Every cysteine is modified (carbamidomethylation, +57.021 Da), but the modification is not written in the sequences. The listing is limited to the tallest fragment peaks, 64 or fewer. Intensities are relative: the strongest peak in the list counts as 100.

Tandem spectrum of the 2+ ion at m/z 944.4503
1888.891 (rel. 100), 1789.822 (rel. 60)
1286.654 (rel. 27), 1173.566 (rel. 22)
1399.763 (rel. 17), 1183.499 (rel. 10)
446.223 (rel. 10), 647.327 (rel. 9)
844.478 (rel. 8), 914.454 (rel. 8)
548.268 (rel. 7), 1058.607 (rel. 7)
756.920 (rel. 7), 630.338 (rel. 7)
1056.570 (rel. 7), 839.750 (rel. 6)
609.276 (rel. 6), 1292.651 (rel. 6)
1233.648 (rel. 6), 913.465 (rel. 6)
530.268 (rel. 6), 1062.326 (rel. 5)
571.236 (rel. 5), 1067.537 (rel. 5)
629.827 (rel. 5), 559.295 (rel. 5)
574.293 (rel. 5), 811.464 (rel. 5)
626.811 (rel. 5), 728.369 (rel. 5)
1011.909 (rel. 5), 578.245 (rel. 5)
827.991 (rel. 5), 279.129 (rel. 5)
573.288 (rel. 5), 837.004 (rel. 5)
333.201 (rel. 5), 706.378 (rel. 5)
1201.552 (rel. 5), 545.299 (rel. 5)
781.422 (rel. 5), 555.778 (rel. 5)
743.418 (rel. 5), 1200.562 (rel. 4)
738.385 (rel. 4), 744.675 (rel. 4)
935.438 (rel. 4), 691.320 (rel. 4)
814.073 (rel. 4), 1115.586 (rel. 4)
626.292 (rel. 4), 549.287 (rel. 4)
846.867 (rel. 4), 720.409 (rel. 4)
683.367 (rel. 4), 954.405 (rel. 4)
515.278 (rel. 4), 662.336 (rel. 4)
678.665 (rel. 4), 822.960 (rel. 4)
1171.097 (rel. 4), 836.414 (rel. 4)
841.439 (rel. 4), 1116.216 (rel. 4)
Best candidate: VPGFGETFSMEFLDPSK (possible)
Neutral mass: 1886.886 Da
Peak assignments: y4 446.223; y6 706.378; y10 1200.562; parent-H2O++ 935.438

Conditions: Biological source: Mus musculus. Recorded for this sample: material: sperm from caudal epididymis; time: 8 weeks old; multiplexed genotypes: Tmem232 knockout and wild type. The proteins had been digested by trypsin. Measurements were performed with timsTOF Pro as the instrument. The software merged each recognised isotope cluster into one peak at charge 1.